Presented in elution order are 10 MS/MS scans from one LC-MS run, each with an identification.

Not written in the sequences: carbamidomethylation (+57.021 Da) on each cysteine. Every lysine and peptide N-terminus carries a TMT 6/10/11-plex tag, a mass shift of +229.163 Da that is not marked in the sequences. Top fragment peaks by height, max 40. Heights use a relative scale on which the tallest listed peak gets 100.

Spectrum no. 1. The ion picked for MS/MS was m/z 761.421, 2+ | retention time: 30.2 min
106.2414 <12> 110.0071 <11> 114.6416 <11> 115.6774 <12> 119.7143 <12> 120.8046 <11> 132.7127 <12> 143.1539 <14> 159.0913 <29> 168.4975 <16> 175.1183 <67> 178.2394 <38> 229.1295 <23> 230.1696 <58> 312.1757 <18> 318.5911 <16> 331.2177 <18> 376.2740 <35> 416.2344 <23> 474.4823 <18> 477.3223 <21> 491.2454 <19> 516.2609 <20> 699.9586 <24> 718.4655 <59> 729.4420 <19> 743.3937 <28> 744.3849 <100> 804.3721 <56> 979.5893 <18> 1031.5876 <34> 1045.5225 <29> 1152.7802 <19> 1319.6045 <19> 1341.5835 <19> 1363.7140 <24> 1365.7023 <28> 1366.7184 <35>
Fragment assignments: 376.27 [y1 +K] | 477.32 [y2 +T] | 718.47 [y4 +LQ] | 1031.59 [y7 +PTD] | 331.22 [b1 +T] | 491.25 [b2 +C] | 804.37 [b5 +PTD] | 1045.52 [b7 +LQ] | 230.17 [cleaved tag]
Best candidate: TCPTDLQTK (very strong)
Calculated monoisotopic mass: 1520.8274 Da | Cleavages seen: 5 of 8

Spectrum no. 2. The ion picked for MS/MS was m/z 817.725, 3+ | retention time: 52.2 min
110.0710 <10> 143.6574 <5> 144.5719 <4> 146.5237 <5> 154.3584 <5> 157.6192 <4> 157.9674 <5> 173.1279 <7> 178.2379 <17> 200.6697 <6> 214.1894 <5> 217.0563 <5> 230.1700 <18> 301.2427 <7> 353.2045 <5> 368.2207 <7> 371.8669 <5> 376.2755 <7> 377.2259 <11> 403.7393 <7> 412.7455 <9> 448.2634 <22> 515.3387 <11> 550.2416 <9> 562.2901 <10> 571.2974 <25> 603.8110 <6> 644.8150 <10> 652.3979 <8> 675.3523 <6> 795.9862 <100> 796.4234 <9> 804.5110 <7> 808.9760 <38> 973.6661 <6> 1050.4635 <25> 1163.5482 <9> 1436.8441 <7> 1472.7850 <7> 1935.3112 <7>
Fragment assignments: 550.24 [y4] | 1050.46 [y10] | 1163.55 [y11 +L] | 515.34 [b3 +TAI] | 652.40 [b4 +H] | 377.23 [b5^2+ +T] | 412.75 [b6^2+ +A] | 448.26 [b7^2+ +A] | 571.30 [b9^2+ +MD] | 644.82 [b10^2+ +M(ox)] | 368.22 [b5-H2O^2+] | 403.74 [b6-H2O^2+] | 562.29 [b9-H2O^2+] | 110.07 [Imm-H] | 230.17 [cleaved tag]
Best candidate: TAIHTAAMDM(ox)LGGSGIESQCR (strong)
Calculated monoisotopic mass: 2450.1555 Da | Cleavages seen: 9 of 20

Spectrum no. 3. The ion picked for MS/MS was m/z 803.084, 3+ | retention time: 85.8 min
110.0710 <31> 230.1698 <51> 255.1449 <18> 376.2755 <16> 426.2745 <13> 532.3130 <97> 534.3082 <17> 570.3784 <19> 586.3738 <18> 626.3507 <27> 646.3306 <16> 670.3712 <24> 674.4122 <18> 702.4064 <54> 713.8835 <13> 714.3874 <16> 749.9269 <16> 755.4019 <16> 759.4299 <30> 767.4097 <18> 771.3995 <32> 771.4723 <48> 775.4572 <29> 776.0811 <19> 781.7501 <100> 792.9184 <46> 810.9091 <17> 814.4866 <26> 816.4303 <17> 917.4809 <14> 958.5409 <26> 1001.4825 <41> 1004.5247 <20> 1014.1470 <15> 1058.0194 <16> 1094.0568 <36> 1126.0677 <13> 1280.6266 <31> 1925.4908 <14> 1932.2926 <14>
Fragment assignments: 426.27 [b3^2+ +YKT] | 532.31 [b5^2+ +PD] | 670.37 [b7^2+ +FE] | 713.88 [b8^2+ +S] | 792.92 [b10^2+ +TG] | 255.14 [y2-NH3] | 646.33 [y6-CH4SO] | 816.43 [y8-CH4SO] | 917.48 [y9-CH4SO] | 1280.63 [y12-CH4SO] | 755.40 [b9-H2O^2+] | 781.75 [precursor-CH4SO^3+] | 230.17 [cleaved tag] | 714.39 [b8^2+ isotope]
Best candidate: YKTPDFESTGLYGAM(ox)PR (strong)
Calculated monoisotopic mass: 2406.2295 Da | Cleavages seen: 5 of 16

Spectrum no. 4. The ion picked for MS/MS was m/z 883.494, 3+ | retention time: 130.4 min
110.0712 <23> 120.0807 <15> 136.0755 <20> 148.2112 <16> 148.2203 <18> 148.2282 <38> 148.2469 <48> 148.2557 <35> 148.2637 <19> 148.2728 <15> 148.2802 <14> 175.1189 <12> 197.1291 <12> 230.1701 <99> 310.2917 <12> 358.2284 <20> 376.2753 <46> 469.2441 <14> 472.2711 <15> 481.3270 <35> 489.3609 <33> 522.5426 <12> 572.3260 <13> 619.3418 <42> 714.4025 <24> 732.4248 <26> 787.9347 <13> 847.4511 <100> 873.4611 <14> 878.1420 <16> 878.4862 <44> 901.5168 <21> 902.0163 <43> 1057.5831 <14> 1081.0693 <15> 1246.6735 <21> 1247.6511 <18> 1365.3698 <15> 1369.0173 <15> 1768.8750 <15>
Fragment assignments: 376.28 [y1 +K] | 489.36 [y2 +L] | 481.33 [y4^2+ +KD] | 901.52 [y11^2+] | 358.23 [b1 +Q] | 472.27 [b2 +N] | 619.34 [b3 +F] | 732.42 [b4 +I] | 847.45 [b5 +D] | 1057.58 [b7 +PL] | 787.93 [y9-NH3^2+] | 120.08 [Imm-F] | 230.17 [cleaved tag] | 902.02 [y11^2+ isotope]
Best candidate: QNFIDPLQNLCDKDLK (very strong)
Calculated monoisotopic mass: 2647.4612 Da | Cleavages seen: 9 of 15

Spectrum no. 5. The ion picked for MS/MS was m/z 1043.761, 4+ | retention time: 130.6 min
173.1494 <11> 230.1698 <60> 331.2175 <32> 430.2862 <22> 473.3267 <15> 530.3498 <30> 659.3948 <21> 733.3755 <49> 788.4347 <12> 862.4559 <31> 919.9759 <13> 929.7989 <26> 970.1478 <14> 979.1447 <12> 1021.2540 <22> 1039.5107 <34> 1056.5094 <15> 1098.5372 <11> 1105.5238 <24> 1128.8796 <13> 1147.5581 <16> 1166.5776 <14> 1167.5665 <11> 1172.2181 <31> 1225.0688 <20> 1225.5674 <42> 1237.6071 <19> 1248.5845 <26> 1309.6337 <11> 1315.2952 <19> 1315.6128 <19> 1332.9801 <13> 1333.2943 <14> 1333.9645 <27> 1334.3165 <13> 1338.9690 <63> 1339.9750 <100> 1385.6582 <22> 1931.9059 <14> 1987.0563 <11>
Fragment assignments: 473.33 [y2 +PK] | 530.35 [y3 +G] | 659.39 [y4 +E] | 788.43 [y5 +E] | 1166.58 [y8 +CFA] | 1237.61 [y9 +A] | 862.46 [y11^2+ +KE] | 919.98 [y12^2+ +D] | 929.80 [y18^3+] | 331.22 [b1 +T] | 430.29 [b2 +V] | 733.38 [b5 +MGD] | 1385.66 [b11] | 1167.57 [b17^2+] | 1225.07 [b18^2+ +D] | 979.14 [b20^3+ +KE] | 1128.88 [b24^3+] | 1039.51 [precursor-NH3^4+] | 230.17 [cleaved tag] | 1225.57 [b18^2+ isotope]
Best candidate: TVMGDFGSFVDKCCAAEDKEACFAEEGPK (strong)
Calculated monoisotopic mass: 4171.0182 Da | Cleavages seen: 12 of 28

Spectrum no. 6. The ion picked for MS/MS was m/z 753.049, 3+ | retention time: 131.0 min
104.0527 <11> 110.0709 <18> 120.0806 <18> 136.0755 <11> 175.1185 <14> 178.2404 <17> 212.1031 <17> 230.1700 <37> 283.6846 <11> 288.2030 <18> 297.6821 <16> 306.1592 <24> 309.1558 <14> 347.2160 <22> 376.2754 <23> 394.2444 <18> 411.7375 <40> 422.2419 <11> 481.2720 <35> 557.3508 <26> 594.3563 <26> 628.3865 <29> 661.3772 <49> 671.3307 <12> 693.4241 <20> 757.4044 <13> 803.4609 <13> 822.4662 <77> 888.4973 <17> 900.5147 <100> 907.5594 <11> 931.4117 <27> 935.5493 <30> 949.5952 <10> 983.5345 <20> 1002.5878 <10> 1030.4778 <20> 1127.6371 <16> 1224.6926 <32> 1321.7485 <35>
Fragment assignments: 175.12 [y1 +R] | 306.16 [y2 +M] | 671.33 [y5 +HLD] | 931.41 [y7 +ME] | 1030.48 [y8 +V] | 557.35 [b3 +VLD] | 628.39 [b4 +A] | 983.53 [b9] | 212.10 [internal PGG] | 104.05 [Imm-M] | 110.07 [Imm-H] | 230.17 [cleaved tag]
Best candidate: VLDAPGGGSMLVMEHLDMR (strong)
Calculated monoisotopic mass: 2256.1268 Da | Cleavages seen: 8 of 18

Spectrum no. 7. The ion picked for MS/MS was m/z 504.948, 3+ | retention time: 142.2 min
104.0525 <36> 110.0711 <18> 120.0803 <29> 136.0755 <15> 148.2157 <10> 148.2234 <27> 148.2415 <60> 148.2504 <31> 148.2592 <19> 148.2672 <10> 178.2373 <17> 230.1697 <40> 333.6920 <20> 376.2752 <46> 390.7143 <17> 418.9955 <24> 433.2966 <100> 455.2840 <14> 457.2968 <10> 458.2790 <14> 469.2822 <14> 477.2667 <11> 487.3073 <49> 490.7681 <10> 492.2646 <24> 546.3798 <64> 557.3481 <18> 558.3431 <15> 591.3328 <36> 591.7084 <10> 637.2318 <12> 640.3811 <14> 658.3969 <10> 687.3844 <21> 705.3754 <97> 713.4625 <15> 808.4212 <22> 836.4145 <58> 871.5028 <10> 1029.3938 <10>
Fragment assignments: 376.28 [y1 +K] | 433.30 [y2 +G] | 546.38 [y3 +L] | 492.26 [b2 +DF] | 591.33 [b3 +V] | 705.38 [b4 +N] | 836.41 [b5 +M] | 808.42 [a5] | 104.05 [Imm-M] | 120.08 [Imm-F] | 230.17 [cleaved tag]
Best candidate: DFVNMMLGK (very strong)
Calculated monoisotopic mass: 1511.8246 Da | Cleavages seen: 7 of 8

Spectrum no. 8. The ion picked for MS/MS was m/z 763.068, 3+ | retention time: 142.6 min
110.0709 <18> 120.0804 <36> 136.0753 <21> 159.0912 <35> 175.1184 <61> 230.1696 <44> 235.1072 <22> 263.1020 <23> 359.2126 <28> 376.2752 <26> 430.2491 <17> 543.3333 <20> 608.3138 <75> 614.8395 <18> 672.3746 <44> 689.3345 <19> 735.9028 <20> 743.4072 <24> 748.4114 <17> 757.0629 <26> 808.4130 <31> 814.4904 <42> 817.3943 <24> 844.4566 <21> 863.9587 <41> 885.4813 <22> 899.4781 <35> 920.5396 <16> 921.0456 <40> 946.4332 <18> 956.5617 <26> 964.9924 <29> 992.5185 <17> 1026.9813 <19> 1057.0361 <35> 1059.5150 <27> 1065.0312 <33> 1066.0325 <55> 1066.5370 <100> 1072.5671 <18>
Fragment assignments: 175.12 [y1 +R] | 689.33 [y6] | 817.39 [y7 +Q] | 946.43 [y8 +E] | 1059.52 [y9 +L] | 608.31 [y10^2+ +R] | 808.41 [y14^2+] | 964.99 [y17^2+ +ALE] | 359.21 [b1 +E] | 430.25 [b2 +A] | 543.33 [b3 +L] | 672.37 [b4 +E] | 743.41 [b5 +A] | 844.46 [b6 +T] | 1072.57 [b8 +LD] | 614.84 [b9^2+ +R] | 735.90 [b11^2+ +LE] | 863.96 [b14^2+ +QAG] | 899.48 [b15^2+ +A] | 992.52 [b16^2+ +W] | 1057.04 [b17^2+ +E] | 757.06 [precursor-H2O^3+] | 159.09 [Imm-W] | 230.17 [cleaved tag]
Best candidate: EALEATLDRLEQAGAWER (very strong)
Calculated monoisotopic mass: 2286.1807 Da | Cleavages seen: 15 of 17

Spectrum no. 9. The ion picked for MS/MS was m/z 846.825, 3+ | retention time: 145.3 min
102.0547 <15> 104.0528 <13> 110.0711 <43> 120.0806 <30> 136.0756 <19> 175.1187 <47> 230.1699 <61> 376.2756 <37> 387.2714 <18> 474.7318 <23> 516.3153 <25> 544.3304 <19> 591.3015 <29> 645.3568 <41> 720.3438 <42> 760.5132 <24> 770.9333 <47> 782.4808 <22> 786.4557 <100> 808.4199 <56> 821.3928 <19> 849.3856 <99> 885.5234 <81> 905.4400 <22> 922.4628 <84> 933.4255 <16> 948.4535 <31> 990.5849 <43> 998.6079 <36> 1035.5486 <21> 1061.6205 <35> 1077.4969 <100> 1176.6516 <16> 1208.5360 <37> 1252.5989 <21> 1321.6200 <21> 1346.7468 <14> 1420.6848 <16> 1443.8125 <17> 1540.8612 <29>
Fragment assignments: 175.12 [y1 +R] | 990.58 [y8] | 1061.62 [y9 +A] | 1176.65 [y10 +D] | 1346.75 [y12 +GL] | 1443.81 [y13 +P] | 1540.86 [y14 +P] | 770.93 [y14^2+] | 544.33 [b3 +QVS] | 786.46 [b5 +LE] | 885.52 [b6 +V] | 998.61 [b7 +I] | 102.05 [Imm-E] | 110.07 [Imm-H] | 230.17 [cleaved tag]
Best candidate: QVSLEVIPPGLDAPQNLLHIR (very strong)
Calculated monoisotopic mass: 2537.4532 Da | Cleavages seen: 10 of 20

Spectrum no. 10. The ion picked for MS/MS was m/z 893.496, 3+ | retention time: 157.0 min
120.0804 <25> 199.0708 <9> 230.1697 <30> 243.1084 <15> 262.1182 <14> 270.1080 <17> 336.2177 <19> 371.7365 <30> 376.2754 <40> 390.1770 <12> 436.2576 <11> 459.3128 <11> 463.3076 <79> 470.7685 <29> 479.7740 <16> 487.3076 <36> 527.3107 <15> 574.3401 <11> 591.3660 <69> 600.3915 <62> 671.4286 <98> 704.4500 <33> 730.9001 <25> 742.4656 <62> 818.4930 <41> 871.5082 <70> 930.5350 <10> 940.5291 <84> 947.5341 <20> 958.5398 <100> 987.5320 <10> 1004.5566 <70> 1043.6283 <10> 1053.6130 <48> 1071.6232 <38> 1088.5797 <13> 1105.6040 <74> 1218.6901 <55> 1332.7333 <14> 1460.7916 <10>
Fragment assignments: 376.28 [y1 +K] | 463.31 [y2 +S] | 591.37 [y3 +Q] | 704.45 [y4 +L] | 818.49 [y5 +N] | 947.53 [y6 +E] | 1004.56 [y7 +G] | 1105.60 [y8 +T] | 730.90 [y11^2+ +NQL] | 487.31 [b3 +SGI] | 600.39 [b4 +L] | 671.43 [b5 +A] | 742.47 [b6 +A] | 871.51 [b7 +E] | 958.54 [b8 +S] | 1071.62 [b9 +I] | 1218.69 [b10 +F] | 1332.73 [b11 +N] | 1460.79 [b12 +Q] | 574.34 [y3-NH3] | 987.53 [y7-NH3] | 1088.58 [y8-NH3] | 940.53 [b8-H2O] | 1053.61 [b9-H2O] | 459.31 [a3] | 1043.63 [a9] | 243.11 [internal NQ] | 262.12 [internal FN] | 390.18 [internal FNQ] | 120.08 [Imm-F] | 230.17 [cleaved tag]
Best candidate: SGILAAESIFNQLTGENLQSK (very strong)
Calculated monoisotopic mass: 2677.4692 Da | Cleavages seen: 18 of 20

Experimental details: Sampled organism(s): Felis catus. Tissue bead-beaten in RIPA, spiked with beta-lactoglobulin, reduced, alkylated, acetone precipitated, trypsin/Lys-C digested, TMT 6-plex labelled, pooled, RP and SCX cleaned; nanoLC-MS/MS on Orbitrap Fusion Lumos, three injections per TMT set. Experimental condition: material: kidney medulla. Enzyme: trypsin. The instrument used was Orbitrap Fusion Lumos.